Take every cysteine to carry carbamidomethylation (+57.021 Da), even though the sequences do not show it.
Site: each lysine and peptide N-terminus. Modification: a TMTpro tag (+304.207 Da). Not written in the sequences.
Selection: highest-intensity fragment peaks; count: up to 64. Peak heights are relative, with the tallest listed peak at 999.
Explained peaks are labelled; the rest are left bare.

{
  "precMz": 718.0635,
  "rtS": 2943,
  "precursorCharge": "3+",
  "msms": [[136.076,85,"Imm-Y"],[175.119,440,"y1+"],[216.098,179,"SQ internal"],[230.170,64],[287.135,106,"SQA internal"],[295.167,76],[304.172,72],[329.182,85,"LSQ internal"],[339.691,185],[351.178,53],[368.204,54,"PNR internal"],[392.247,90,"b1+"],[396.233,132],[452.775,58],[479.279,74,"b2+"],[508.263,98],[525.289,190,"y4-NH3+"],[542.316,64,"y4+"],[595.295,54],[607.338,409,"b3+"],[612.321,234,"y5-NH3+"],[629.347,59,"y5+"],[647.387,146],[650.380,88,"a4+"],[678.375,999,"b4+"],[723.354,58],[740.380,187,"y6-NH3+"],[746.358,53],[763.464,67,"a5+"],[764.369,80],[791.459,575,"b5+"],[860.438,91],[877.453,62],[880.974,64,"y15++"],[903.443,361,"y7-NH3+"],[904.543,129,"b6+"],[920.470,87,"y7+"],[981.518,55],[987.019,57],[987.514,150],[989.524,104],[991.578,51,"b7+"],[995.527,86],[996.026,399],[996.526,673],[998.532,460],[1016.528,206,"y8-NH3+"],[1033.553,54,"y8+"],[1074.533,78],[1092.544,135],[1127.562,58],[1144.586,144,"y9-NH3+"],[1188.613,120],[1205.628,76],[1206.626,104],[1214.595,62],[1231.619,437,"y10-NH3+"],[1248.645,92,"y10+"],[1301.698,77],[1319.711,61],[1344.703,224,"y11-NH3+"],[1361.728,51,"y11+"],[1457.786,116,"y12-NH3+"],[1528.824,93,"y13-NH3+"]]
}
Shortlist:
  SSQALLSQLYQSPNRR [0.99]
Chemical formula: C86[13C]7H155N27[15N]2O29
Calculated monoisotopic mass: 2151.1721 Da
Share of listed intensity explained: 60%
Cleavages seen: 12 of 15
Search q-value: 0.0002
Precursor neutral mass: 2151.169 Da

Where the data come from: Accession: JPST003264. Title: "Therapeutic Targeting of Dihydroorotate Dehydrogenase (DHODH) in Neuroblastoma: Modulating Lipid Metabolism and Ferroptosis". The origin of the sample is Homo sapiens. The study tests whether the multi-kinase inhibitor Regorafenib acts through DHODH inhibition in neuroblastoma. Proteomes of SK-N-BE(2)C cells treated with Regorafenib or DMSO were compared with DHODH shRNA knockdown and LacZ control cells, three biological replicates each. All samples were multiplexed in one TMTpro 18-plex set and fractionated. Recorded for this sample: strain: SK-N-BE(2)C; material: cells; medium: DMEM with 10% fetal bovine serum; mixed conditions: Regorafenib vs DMSO vehicle, DHODH shRNA knockdown vs LacZ control; fraction: fraction 7. Proteolysis was carried out with trypsin. Instrument and fragmentation method: Orbitrap Fusion Lumos, HCD.